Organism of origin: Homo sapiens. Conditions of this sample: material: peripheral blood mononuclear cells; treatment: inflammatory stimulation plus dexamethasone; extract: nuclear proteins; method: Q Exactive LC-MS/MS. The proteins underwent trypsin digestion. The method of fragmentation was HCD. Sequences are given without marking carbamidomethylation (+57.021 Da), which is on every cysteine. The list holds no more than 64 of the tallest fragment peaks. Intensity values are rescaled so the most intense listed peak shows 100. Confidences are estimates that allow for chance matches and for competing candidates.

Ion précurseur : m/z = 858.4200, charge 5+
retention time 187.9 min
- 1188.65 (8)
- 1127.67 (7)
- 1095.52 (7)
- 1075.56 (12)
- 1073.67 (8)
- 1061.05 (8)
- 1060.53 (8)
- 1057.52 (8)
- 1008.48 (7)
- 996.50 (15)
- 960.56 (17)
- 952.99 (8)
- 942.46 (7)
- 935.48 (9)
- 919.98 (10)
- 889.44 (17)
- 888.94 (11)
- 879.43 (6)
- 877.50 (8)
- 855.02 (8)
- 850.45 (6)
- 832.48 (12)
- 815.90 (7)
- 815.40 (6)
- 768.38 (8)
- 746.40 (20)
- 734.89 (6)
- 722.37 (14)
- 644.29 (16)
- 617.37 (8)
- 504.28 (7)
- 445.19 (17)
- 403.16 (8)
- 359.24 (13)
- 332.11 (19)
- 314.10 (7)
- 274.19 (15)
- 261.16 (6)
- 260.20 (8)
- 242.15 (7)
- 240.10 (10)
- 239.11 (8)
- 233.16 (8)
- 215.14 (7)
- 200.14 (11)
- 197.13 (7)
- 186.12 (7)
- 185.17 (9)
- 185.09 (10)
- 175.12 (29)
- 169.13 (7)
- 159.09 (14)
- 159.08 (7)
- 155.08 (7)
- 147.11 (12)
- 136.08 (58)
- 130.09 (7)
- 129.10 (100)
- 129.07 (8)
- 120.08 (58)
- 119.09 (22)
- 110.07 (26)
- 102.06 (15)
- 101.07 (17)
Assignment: QQYESVAAKNLQEAEEWYKSKFADLSEAANRNNDALR via the M+1 peak
Match probability: 0.55
Alternatives: none of these (0.45)
Precursor neutral mass: 4287.064 Da (M+1 peak)
Labelled peaks: 175.12 [y1]; 359.24 [y3]; 722.37 [y13²⁺]; 815.40 [y15²⁺]; 888.94 [y16²⁺]; 952.99 [y17²⁺]; 996.50 [y18²⁺]; 1060.53 [y19²⁺]; 239.11 [b2-H2O]; 240.10 [b2-NH3]; 403.16 [b3-NH3]; 101.07 [a1]; 242.15 [int. VAA]; 445.19 [int. DLSE]; 102.06 [Imm-E]; 120.08 [Imm-F]; 136.08 [Imm-Y]; 159.09 [Imm-W]; 815.90 [y15²⁺ M+1]; 889.44 [y16²⁺ M+1]